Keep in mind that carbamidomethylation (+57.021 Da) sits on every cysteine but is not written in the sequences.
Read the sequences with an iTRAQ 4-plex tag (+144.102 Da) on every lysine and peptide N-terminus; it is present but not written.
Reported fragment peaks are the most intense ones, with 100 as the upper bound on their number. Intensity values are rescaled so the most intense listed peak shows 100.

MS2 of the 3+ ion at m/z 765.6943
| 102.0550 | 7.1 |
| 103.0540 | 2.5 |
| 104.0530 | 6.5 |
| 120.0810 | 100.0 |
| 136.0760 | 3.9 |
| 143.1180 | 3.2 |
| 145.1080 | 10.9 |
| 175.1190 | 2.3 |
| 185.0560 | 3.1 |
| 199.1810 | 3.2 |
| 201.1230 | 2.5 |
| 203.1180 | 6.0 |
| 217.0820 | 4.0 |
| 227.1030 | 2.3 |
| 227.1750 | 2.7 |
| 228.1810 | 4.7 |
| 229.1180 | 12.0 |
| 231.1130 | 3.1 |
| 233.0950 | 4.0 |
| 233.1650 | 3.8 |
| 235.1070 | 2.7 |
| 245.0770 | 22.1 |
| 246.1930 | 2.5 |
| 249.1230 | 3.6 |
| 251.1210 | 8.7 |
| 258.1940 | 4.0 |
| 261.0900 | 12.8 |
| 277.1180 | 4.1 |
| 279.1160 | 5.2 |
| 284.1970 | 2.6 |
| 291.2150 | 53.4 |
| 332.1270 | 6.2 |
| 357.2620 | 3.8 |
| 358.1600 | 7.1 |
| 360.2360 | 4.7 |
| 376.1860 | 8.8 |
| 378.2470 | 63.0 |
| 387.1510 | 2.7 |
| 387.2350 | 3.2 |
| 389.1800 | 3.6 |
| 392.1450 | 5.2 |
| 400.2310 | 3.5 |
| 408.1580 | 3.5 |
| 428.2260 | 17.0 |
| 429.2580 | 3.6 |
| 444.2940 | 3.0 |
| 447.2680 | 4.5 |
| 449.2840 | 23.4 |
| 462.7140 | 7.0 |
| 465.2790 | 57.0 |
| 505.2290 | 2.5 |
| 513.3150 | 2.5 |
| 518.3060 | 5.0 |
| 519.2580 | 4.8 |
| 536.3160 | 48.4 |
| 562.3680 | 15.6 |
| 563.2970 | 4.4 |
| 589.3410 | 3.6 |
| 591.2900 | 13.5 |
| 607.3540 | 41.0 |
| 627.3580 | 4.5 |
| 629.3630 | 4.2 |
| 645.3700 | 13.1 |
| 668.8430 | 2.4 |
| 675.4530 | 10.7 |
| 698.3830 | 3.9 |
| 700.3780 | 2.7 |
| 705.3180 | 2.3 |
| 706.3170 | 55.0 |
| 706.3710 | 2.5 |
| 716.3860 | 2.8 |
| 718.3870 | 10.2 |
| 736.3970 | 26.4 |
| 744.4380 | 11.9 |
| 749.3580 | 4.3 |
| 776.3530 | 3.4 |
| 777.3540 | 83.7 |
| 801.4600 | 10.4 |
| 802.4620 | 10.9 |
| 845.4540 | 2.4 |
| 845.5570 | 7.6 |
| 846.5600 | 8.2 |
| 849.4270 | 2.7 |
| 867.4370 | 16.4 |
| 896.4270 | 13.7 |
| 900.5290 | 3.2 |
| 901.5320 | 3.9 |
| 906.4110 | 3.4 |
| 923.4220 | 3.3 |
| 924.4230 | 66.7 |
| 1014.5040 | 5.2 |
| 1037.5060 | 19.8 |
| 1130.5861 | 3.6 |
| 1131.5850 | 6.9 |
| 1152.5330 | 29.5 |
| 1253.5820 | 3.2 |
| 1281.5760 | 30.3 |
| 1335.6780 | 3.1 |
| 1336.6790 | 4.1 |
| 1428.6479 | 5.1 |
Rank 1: GPEYDAFLDEFMEAASSK (confident, 99%)
Modifications: only the fixed ones
Error: -2.0 ppm
Share of listed intensity explained: 79%
Bond coverage: 15 of 17
From protein: NADP-dependent malic enzyme (Me1, P06801)
Taxon: Mus musculus
Assignments:
Imm-E: 102.0550
Imm-M: 104.0530
Imm-F: 120.0810
Imm-Y: 136.0760
tag ion: 145.1080
internal-LD-CO: 201.1230
internal-DE-CO: 217.0820
internal-PE: 227.1030
internal-LD: 229.1180
internal-ME-CO: 233.0950
internal-DE: 245.0770
internal-EF-CO: 249.1230
internal-FM-CO: 251.1210
internal-ME: 261.0900
internal-EF: 277.1180
internal-FM: 279.1160
y1: 291.2150
internal-MEA: 332.1270
internal-LDE: 358.1600
y2-H2O: 360.2360
internal-FLD: 376.1860
y2: 378.2470
internal-DEF: 392.1450
a3: 400.2310
internal-EFM: 408.1580
b3: 428.2260
y3-H2O: 447.2680
y3: 465.2790
internal-FLDE: 505.2290
y4-H2O: 518.3060
y4: 536.3160
a4: 563.2970
y5-H2O: 589.3410
b4: 591.2900
y5: 607.3540
b5: 706.3170
y6-H2O: 718.3870
y6: 736.3970
a6: 749.3580
b6: 777.3540
y7-H2O: 849.4270
y7: 867.4370
a7: 896.4270
b7-H2O: 906.4110
b7: 924.4230
y8: 1014.5040
b8: 1037.5060
b9: 1152.5330
a10: 1253.5820
b10: 1281.5760
b11: 1428.6479

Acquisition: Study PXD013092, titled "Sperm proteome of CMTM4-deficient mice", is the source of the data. In terms of species, the sample is from Mus musculus. Experimental condition: material: sperm; itraq mix: Cmtm4 knockout and wild type. Digestion of the proteins employed trypsin. Spectrometer: Q Exactive.